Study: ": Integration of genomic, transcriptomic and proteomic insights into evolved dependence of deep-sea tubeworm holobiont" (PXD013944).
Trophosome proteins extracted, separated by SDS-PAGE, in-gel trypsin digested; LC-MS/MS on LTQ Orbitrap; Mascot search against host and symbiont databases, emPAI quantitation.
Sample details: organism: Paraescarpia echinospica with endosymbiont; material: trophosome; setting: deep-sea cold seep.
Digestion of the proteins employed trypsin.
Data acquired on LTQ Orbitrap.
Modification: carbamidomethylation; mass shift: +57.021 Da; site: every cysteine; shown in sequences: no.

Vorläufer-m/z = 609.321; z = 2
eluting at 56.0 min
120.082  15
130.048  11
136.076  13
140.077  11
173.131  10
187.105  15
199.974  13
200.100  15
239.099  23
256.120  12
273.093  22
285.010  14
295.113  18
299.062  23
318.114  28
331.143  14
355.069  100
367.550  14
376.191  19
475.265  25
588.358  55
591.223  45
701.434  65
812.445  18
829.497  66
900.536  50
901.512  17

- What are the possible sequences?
  DAMAQILVNSR (confidence 99%)

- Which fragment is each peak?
  b3 318.114 | internal-MAQ 331.143 | y3 376.191 | y4 475.265 | y5 588.358 | y6 701.434 | y7 829.497 | y8 900.536

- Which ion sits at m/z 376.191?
  mz=376.191; ion=y3; description=the last 3 residues (NSR), charge 1+

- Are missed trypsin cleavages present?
  None were missed.